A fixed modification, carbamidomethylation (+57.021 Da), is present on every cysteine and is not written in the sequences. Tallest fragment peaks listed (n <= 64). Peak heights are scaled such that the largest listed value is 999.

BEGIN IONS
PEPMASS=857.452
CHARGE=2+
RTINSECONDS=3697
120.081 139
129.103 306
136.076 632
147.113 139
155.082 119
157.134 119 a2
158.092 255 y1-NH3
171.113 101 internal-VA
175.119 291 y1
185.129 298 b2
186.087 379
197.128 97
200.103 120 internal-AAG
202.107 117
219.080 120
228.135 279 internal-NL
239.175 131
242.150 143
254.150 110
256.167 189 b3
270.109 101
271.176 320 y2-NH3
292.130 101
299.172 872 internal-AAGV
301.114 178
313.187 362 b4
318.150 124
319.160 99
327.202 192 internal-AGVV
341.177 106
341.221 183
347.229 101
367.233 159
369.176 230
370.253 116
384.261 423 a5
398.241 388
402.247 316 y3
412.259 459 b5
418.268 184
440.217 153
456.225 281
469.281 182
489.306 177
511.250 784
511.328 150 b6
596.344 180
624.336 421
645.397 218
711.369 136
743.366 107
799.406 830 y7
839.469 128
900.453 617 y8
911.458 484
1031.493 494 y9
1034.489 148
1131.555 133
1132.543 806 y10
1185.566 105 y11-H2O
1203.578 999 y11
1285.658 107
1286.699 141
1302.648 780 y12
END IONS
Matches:
1. IAAGVVATMTPNADNLR, probability 99%
Modified residues: none
Chemical formula: C72H124N22O24S
Intensity explained: 53%
Bonds covered: 11 of 16
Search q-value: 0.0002
Protein: Argininosuccinate lyase (ASL, D8LTB1)
Likely also present: NADYLEYQLSDQGYPASSIHGDK, charge 3, m/z 857.73; its peaks: y1 147.113, b2 186.087, b3 301.114, y3 319.160, y7 743.366, y9 911.458

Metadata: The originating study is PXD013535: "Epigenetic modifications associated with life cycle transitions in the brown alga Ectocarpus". Species of origin: Ectocarpus siliculosus. The sample: strain: Ec32; material: histones from isolated nuclei; extract: acid-extracted histones, SDS-PAGE gel band, protease digest. The digesting enzyme was trypsin. The instrument in this experiment was Q Exactive HF-X; ions were fragmented by HCD.